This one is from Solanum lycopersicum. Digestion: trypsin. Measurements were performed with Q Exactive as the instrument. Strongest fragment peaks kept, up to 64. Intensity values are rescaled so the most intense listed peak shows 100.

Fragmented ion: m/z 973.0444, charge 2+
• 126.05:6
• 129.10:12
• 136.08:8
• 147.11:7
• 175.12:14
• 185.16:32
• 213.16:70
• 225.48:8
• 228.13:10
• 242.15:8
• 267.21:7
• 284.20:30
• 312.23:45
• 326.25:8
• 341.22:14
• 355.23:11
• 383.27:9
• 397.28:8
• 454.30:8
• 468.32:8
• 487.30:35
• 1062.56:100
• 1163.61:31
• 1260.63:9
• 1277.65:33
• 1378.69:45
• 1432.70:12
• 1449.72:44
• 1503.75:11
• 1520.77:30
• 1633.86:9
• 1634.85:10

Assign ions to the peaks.
y9+: 1062.56
b2+: 213.16
b3+: 312.23
y12+: 1378.69
y13+: 1449.72
y4+: 487.30
y11+: 1277.65
a2+: 185.16
y10+: 1163.61
internal-VLA: 284.20
y14+: 1520.77
y1+: 175.12
y13-NH3+: 1432.70
internal-VLAA: 355.23
y14-NH3+: 1503.75
y11-NH3+: 1260.63
y15+: 1633.86
Imm-Y: 136.08
internal-LVLA: 397.28
internal-LVL: 326.25

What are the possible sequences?
  VLVLAATNTPYSLDQAIR (99%)